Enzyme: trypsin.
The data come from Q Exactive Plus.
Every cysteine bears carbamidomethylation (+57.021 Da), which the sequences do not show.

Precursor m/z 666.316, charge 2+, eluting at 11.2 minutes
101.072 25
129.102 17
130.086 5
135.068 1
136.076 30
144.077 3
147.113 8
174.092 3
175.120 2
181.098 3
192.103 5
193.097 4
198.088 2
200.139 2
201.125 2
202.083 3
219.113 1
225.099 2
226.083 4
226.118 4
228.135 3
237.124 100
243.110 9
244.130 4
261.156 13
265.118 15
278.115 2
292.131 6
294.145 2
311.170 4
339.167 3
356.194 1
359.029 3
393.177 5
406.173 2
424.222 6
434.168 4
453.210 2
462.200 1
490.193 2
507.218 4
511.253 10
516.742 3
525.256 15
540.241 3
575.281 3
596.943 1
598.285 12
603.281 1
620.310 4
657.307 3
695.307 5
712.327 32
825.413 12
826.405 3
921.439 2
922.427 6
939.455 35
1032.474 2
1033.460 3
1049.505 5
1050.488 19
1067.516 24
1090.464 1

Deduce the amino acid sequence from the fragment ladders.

In neutral form, the 2+ precursor at m/z 666.316 has a mass of 1330.617 Da.

y ladder, read from the C-terminal end, beginning with water plus a proton (19.018):
y1 147.113: +128.095 = K
y2 261.156: +114.043 = N
y3 424.222: +163.066 = Y
y4 511.253: +87.031 = S
y5 598.285: +87.032 = S
y6 712.327: +114.042 = N
y7 825.413: +113.086 = L/I
y8 939.455: +114.042 = N
y9 1067.516: +128.061 = Q
Going from the last y ion to the whole peptide (MH+): 264.11 = maybe T + Y; order not shown

Reading from the N-terminal end, the b series starts at a proton (1.007):
b2 265.118: +264.111 = maybe T + Y; order not shown
b3 393.177: +128.059 = Q
b4 507.218: +114.041 = N
b5 620.310: +113.092 = L/I

That gives <gap 264.111>QNLNSSYNK; these steps do not settle the rest. L = Leu or Ile.

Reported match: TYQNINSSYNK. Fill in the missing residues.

264.111 = TY (calculated 264.111)
The peptide's calculated mass is 1330.615 Da.

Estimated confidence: confident, 99%
Fragment ions: {"a2+": 237.124, "y8+": 939.455, "y6+": 712.327, "immonium Y": 136.076, "immonium Q": 101.072, "y9+": 1067.516, "y9-NH3+": 1050.488, "y1-H2O+": 129.102, "y9-H2O++": 525.256, "b2+": 265.118, "y2+": 261.156, "y5+": 598.285, "y7+": 825.413, "y4+": 511.253, "int. QN": 243.110, "y1+": 147.113, "y3+": 424.222, "int. YQ": 292.131, "y8-NH3+": 922.427, "y6-NH3+": 695.307, "y1-NH3+": 130.086, "b3+": 393.177, "y9-H2O+": 1049.505, "b4+": 507.218, "y2-NH3+": 244.130, "b5+": 620.310, "int. NI": 228.135, "prec-H2O++": 657.307, "int. NS": 202.083, "int. NI-CO": 200.139, "int. YN": 278.115, "b4-NH3+": 490.193, "int. YQN": 406.173, "y8-H2O+": 921.439, "b5-NH3+": 603.281, "int. QNI": 356.194}